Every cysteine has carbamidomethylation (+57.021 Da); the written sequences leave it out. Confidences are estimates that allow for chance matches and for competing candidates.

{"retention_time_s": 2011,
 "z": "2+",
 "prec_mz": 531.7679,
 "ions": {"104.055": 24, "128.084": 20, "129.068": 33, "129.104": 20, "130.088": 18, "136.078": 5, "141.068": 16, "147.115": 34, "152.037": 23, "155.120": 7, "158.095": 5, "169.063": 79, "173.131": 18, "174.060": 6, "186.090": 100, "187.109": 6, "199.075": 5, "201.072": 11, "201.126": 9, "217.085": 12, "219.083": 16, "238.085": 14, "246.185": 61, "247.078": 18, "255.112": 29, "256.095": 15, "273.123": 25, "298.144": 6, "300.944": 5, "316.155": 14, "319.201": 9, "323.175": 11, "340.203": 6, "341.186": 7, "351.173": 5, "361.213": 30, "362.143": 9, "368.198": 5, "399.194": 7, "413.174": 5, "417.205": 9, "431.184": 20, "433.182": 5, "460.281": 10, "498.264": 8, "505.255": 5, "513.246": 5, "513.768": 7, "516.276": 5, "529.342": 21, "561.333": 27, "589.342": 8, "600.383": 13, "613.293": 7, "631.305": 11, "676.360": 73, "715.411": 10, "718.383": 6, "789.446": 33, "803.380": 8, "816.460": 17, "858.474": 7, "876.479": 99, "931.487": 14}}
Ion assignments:
- y1, 147.12
- y3, 319.20
- y5, 529.34
- y6, 600.38
- y7, 715.41
- y8, 816.46
- y9, 931.49
- b2, 247.08
- y1-H2O, 129.10
- y1-NH3, 130.09
- y2-NH3, 201.13
- a2, 219.08
- imm M, 104.06
Top hit: MDTDAPLTAK, probability 99%
Mods: none
Error: +14.0 ppm
Share of listed intensity explained: 19%
Bond coverage: 7 of 9
Stretches of unproven order: P6-L7, T8-A9

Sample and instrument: Conditions of this sample: material: bacterial cells; medium: meat simulation medium; time: exponential growth phase. Proteins were cut into peptides with trypsin. Which instrument and fragmentation? Q Exactive HF-X and HCD.